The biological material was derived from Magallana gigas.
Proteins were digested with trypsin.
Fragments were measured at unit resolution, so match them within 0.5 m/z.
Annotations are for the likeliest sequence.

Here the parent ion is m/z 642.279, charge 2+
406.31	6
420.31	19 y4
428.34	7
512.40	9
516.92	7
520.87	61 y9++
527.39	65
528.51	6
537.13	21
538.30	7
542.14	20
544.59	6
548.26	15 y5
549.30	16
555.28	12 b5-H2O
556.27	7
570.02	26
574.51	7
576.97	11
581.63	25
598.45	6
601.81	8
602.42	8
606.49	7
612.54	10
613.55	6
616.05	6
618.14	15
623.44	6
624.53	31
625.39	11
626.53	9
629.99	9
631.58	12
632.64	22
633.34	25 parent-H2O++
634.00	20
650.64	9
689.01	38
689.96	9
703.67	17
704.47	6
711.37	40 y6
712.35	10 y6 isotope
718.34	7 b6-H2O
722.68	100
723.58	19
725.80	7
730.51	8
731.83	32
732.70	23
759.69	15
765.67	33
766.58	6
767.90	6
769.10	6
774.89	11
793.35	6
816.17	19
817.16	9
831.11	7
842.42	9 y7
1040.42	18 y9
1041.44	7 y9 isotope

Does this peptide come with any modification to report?
No modifications to list.

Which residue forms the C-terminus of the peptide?
Arginine (R).

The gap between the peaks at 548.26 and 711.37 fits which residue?
They sit 163.11 apart, and that matches tyrosine (Y) (residue mass 163.06).

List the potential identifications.
ENPTMYQGMGR 0.99